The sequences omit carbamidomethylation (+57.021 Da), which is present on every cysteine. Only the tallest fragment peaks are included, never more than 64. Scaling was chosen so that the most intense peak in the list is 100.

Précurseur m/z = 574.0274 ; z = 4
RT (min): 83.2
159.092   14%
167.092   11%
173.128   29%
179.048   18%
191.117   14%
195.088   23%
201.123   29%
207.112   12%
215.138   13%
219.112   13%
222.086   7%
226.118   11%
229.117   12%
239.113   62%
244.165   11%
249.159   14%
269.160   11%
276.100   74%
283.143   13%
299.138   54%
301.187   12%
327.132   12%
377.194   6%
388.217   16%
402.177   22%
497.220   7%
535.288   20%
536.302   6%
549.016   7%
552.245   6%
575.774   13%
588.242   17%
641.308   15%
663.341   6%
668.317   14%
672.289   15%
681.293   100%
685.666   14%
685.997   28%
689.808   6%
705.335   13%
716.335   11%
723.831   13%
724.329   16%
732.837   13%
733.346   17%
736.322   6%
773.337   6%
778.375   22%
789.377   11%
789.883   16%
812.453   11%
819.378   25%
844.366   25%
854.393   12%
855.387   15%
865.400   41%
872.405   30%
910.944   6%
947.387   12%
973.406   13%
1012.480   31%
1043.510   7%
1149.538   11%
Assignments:
239.113	b2
244.165	y2
301.187	y3
388.217	y4
402.177	b3
535.288	y5
588.242	b5
641.308	b11^2+
663.341	y6
668.317	y12^2+
685.666	y18^3+
685.997	y18^3+ 13C
716.335	b6
723.831	y13-18^2+
724.329	y13-17^2+
732.837	y13^2+
778.375	y7
789.377	y14^2+
789.883	y14^2+ 13C
865.400	y8
910.944	y16^2+
1012.480	y9
1149.538	y10
What it could be: {"THYADKIESVHFSDQFSGPK": "99%"}
Elemental formula: C103H149N27O33
Monoisotopic mass: 2292.0811 Da
Backbone bonds with an ion: 16 of 19
Observed mass: 2292.080 Da
Residues whose order the peaks leave open: T1-H2, S9-V10, P19-K20

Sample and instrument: Material from Homo sapiens was analysed. Sample conditions: strain: K562; treatment: none (nuclear proteome); extract: nuclear extract, FASP digest; method: label-free, SAX fractionation; fraction: SAX pH 6. Note that fragmentation was by HCD.